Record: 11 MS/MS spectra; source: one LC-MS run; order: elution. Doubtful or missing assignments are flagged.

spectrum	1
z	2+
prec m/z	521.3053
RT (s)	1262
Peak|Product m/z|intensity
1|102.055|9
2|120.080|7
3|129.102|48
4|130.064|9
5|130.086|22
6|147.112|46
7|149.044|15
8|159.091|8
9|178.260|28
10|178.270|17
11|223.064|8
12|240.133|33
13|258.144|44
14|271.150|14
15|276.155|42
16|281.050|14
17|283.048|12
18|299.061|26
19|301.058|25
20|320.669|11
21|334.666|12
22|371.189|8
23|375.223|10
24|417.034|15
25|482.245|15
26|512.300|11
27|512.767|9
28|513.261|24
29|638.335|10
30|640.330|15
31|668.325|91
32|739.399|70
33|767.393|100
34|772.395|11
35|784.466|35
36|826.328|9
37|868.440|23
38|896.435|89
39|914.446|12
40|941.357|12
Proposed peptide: EKGPILTQR (low)
Labelled peaks:
- b2, 258.144
- y7, 784.466
- b2-H2O, 240.133
- precursor-H2O^2, 512.300
- a1, 102.055

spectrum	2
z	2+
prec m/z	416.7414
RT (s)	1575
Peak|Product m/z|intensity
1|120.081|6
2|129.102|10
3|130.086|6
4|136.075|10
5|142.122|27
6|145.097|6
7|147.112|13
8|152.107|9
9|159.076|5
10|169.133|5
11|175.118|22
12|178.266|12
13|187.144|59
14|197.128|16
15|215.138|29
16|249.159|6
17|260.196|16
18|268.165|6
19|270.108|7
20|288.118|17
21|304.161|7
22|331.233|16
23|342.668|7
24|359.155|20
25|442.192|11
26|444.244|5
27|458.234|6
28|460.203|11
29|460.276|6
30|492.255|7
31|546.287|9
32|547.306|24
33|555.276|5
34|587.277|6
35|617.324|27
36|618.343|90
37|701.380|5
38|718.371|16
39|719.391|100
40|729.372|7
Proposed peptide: ITASEALK (very high)
Labelled peaks:
- y7, 719.391
- y6, 618.343
- a2, 187.144
- b2, 215.138
- y5, 547.306
- int(ASEA), 359.155
- int(ASE), 288.118
- y3, 331.233
- y2, 260.196
- b2-H2O, 197.128
- y1, 147.112
- y1-H2O, 129.102
- int(ASE-H2O), 270.108
- y4, 460.276
- b3-H2O, 268.165
- y1-NH3, 130.086
- y7-H2O, 701.380
- b6-H2O, 555.276
- int(AS), 159.076

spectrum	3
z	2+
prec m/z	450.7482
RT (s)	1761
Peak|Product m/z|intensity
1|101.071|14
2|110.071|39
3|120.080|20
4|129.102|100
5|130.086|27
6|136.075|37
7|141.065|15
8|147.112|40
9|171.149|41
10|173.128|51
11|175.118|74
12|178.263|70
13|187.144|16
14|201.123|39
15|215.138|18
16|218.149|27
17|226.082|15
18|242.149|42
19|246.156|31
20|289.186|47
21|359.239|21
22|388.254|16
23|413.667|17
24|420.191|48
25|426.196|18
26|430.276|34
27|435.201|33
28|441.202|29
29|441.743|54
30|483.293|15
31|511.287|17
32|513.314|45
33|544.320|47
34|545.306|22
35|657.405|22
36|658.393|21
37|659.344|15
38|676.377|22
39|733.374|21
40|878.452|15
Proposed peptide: QDLNAIAR (very high)
Labelled peaks:
- y1, 175.118
- precursor-H2O^2, 441.743
- y5, 544.320
- y4, 430.276
- y2, 246.156
- y6, 657.405
- y3, 359.239
- b2-H2O, 226.082
- a1, 101.071

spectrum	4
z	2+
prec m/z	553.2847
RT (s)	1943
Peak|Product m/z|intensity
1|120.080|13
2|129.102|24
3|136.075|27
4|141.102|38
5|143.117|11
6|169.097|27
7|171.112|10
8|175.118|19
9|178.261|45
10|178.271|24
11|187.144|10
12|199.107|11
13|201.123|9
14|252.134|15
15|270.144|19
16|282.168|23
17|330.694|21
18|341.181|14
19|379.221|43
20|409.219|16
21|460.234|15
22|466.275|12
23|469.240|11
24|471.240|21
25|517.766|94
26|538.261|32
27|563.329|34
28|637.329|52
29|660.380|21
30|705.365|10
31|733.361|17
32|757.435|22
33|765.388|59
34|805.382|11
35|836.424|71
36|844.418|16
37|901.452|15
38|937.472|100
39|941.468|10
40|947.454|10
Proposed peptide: APTAQVESFR (very high)
Labelled peaks:
- y8, 937.472
- y9^2, 517.766
- y7, 836.424
- y6, 765.388
- y5, 637.329
- a2, 141.102
- y4, 538.261
- b2, 169.097
- y1, 175.118
- b3, 270.144
- y3, 409.219
- b3-H2O, 252.134
- y8-H2O^2, 460.234
- b4, 341.181
- imm F, 120.080
- b5, 469.240
- int(PT), 199.107
- int(PT-CO), 171.112

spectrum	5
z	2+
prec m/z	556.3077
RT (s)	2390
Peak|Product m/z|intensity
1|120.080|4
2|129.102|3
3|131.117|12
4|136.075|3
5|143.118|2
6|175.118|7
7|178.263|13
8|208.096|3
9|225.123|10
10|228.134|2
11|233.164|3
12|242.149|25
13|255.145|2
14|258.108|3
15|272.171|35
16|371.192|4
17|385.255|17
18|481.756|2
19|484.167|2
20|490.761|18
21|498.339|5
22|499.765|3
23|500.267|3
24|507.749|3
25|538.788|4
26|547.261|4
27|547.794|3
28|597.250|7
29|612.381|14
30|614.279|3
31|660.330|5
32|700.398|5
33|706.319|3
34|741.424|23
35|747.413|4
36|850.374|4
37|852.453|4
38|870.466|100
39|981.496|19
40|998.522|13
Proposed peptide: IQEENIIPR (very high)
Labelled peaks:
- y7, 870.466
- y2, 272.171
- b2, 242.149
- y6, 741.424
- y8-NH3, 981.496
- y8-H2O^2, 490.761
- y3, 385.255
- y5, 612.381
- y8, 998.522
- b2-NH3, 225.123
- b5-NH3, 597.250
- y1, 175.118
- y4, 498.339
- y7-H2O, 852.453
- b3, 371.192
- int(QE), 258.108
- precursor-NH3^2, 547.794
- y8^2 iso1, 500.267
- b5, 614.279
- y8^2, 499.765
- y2-NH3, 255.145
- int(NI), 228.134

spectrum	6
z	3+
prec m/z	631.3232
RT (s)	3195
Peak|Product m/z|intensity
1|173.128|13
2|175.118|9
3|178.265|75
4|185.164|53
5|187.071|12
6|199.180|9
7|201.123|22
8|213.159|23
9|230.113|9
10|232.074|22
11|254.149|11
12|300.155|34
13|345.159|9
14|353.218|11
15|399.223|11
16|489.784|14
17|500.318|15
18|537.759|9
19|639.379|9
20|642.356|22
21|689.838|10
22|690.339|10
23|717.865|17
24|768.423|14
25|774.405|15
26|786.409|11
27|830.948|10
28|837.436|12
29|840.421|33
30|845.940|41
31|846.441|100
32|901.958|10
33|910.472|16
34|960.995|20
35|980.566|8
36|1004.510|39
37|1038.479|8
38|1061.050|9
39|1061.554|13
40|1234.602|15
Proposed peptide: AC[Carbamidomethyl]LISLGYDIGNDPQKK (high)
Labelled peaks:
- b2, 232.074
- y13^2, 717.865
- y4, 500.318
- y14^2, 774.405
- y11, 1234.602
- y7, 786.409
- y15^2, 830.948
- y16-H2O^2, 901.958
- b3, 345.159
Likely interfering peptide: ADLVLSTQPGREEGSPLELEHLK/4 at m/z 630.33, with b2 187.071, b3 300.155, b4 399.223, y5 639.379, y6 768.423

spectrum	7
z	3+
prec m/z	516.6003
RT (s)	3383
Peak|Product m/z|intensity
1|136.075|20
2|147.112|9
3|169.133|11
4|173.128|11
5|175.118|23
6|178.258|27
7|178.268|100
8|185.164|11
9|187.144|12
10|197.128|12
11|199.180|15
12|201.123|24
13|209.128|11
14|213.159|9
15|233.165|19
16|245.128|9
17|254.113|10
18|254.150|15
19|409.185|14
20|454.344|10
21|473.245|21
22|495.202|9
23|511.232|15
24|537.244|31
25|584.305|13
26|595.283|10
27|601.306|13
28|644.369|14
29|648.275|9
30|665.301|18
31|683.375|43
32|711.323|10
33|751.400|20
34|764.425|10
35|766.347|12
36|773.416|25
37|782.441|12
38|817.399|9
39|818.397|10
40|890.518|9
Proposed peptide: VPPFLEVTQQSM[Oxidation]R (very high)
Labelled peaks:
- b6, 683.375
- y4, 537.244
- y1, 175.118
- y4-CH4SO, 473.245
- y5, 665.301
- y3, 409.185
- y5-CH4SO, 601.306
- int(PPFLE), 584.305
- b2, 197.128
- b7, 782.441
- y6, 766.347
- a2, 169.133
- b7-H2O, 764.425
- y5-NH3, 648.275

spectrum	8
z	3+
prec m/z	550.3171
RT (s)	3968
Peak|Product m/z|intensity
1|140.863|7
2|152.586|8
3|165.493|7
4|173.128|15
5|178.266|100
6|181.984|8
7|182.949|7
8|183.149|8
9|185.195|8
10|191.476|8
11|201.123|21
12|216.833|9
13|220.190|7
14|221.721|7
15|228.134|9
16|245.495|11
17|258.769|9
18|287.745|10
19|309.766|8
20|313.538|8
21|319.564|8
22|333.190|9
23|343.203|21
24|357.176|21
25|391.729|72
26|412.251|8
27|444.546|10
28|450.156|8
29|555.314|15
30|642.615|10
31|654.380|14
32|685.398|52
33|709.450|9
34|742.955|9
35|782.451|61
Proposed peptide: DIQVVVNVPPTIQAR (high)
Labelled peaks:
- y7^2, 391.729
- y7, 782.451
- y6, 685.398
- a2, 201.123
- b3, 357.176
- y6^2, 343.203
- b5, 555.314
- b6, 654.380
- int(QV), 228.134

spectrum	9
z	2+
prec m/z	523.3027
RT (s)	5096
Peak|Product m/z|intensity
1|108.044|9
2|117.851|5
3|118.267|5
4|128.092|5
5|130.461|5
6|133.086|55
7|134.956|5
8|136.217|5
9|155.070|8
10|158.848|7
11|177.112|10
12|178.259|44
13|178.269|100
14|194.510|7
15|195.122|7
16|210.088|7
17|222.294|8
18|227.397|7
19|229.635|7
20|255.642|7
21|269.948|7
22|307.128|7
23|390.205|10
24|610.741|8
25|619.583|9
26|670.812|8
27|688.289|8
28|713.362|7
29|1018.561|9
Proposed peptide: KKPKSSENK (low)
Labelled peaks:
- y3, 390.205

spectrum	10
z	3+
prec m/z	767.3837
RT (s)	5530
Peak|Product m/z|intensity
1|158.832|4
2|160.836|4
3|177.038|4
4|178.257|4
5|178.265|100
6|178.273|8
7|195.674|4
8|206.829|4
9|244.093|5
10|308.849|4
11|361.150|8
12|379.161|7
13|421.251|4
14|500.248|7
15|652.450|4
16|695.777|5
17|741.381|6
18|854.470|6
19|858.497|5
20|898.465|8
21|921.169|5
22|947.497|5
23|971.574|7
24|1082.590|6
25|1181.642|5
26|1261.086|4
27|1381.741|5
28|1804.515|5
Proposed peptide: ADGYVDNLAEAVDLLLQHTDK (high)
Labelled peaks:
- y4, 500.248
- y9, 1082.590
- y6, 741.381
- y7, 854.470
- y12, 1381.741
- b3, 244.093
- y10, 1181.642
- y17^2, 947.497

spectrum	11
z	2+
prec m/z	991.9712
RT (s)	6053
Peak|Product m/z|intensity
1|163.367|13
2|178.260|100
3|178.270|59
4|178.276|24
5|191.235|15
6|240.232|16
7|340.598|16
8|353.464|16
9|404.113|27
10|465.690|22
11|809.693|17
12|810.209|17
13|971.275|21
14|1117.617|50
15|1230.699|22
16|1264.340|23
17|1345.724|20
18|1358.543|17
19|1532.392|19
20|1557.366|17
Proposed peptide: [Acetyl]-MDDYADLSNTELTALLR (high)
Labelled peaks:
- y10, 1117.617
- b3, 404.113
- y11, 1230.699
- y12, 1345.724

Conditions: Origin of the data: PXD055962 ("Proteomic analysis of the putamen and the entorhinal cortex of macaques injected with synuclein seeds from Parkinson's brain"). Experimental condition: organism: Papio (baboon). Protein cleavage by trypsin. How were the spectra acquired? On Orbitrap Fusion Lumos, using HCD.